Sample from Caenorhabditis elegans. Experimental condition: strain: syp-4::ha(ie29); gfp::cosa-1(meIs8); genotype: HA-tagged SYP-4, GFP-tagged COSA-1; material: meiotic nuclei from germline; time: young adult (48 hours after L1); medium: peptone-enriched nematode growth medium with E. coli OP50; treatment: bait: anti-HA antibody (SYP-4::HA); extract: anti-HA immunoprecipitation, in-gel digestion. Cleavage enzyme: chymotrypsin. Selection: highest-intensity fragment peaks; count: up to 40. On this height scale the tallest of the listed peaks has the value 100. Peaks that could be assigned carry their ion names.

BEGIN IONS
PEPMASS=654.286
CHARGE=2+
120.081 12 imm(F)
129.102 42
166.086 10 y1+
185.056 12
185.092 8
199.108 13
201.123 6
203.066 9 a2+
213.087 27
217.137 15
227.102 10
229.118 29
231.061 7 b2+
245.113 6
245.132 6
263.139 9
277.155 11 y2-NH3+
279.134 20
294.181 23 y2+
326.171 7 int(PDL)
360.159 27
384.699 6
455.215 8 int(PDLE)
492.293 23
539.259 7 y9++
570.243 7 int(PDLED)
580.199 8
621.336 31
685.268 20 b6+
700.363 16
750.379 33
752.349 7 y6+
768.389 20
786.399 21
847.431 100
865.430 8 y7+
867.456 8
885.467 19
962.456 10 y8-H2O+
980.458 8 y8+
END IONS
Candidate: DDPDLEDDVKF
ID confidence: almost certain, 99%
Mods: none; Formula: C56H82N12O24; Backbone bonds with an ion: 7 of 10; Protein match: Probable V-type proton ATPase subunit H 2 (vha-15, Q22494); Protein's organism: Caenorhabditis elegans; Precursor neutral mass: 1306.557 Da; Residues the ladder does not order: D7-V9